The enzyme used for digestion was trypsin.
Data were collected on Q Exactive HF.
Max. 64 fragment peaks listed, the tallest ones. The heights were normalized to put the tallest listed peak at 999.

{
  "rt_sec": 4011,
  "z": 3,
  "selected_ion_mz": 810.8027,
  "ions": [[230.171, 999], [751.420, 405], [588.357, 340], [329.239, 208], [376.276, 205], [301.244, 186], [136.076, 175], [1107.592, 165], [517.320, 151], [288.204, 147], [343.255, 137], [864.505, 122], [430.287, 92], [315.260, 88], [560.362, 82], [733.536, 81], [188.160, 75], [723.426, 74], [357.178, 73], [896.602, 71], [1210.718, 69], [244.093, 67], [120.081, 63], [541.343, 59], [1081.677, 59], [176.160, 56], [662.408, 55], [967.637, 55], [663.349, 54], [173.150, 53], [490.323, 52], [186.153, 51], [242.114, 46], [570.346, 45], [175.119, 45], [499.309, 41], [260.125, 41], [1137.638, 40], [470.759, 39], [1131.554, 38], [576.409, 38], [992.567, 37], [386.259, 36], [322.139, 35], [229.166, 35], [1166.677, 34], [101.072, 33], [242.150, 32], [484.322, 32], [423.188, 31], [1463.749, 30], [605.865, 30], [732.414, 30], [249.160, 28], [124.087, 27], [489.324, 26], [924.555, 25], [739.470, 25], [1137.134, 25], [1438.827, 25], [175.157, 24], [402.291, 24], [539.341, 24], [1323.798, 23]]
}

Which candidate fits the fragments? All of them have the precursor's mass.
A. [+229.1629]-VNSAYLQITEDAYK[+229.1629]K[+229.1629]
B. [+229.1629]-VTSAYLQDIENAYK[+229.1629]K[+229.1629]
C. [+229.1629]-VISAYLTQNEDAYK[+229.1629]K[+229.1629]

B, sequence [+229.1629]-VTSAYLQDIENAYK[+229.1629]K[+229.1629]. Matching the b and y ions to the spectrum gives 7 for A, 21 for B and 7 for C.

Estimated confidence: secure
Fragment annotation: 101.072 -> imm. Q | 136.076 -> imm. Y | 230.171 -> intact tag | 242.114 -> TSA-H2O internal | 242.150 -> LQ internal | 244.093 -> QD internal | 260.125 -> TSA internal | 301.244 -> a1 | 322.139 -> SAY internal | 329.239 -> b1 | 357.178 -> LQD internal | 376.276 -> y1 | 402.291 -> a2 | 423.188 -> TSAY internal | 430.287 -> b2 | 484.322 -> y4++ | 489.324 -> a3 | 499.309 -> b3-H2O | 517.320 -> b3 | 541.343 -> y5++ | 560.362 -> a4 | 570.346 -> b4-H2O | 588.357 -> b4 | 605.865 -> y6++ | 662.408 -> y7++ | 723.426 -> a5 | 733.536 -> y2 | 751.420 -> b5 | 864.505 -> b6 | 896.602 -> y3 | 967.637 -> y4 | 992.567 -> b7 | 1081.677 -> y5 | 1107.592 -> b8 | 1210.718 -> y6 | 1323.798 -> y7 | 1438.827 -> y8 | 1463.749 -> b11